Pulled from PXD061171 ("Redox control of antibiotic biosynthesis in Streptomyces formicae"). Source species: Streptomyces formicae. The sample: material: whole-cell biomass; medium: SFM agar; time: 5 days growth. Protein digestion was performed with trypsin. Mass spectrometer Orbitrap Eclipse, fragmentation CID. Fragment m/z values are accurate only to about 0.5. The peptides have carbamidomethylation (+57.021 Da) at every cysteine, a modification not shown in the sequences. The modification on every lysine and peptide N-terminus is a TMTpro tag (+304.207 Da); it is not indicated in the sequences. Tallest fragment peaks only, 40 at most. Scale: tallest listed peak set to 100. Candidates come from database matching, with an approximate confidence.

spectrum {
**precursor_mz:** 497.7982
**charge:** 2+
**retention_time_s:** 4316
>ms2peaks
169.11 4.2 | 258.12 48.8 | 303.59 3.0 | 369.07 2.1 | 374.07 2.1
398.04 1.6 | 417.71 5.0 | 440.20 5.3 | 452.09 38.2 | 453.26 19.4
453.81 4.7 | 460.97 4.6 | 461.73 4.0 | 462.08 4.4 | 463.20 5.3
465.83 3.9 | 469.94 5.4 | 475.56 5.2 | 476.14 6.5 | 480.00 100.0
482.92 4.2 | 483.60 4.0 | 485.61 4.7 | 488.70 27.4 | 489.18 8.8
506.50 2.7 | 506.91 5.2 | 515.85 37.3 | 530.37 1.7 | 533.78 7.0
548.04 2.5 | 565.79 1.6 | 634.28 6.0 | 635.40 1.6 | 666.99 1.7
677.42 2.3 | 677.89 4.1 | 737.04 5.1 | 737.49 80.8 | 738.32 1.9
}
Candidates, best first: {"GIYVPAA": "85%"}
Modified residues: only the fixed ones
Monoisotopic mass: 993.5820 Da
Matched intensity: 33%
Bond coverage: 1 of 6
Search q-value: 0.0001
Precursor neutral mass: 993.582 Da
Residues whose order the peaks leave open: G1-V4, P5-A7
Peak labels:
258.12 → y3+
488.70 → prec-H2O++
737.49 → b4+
738.32 → b4+ iso1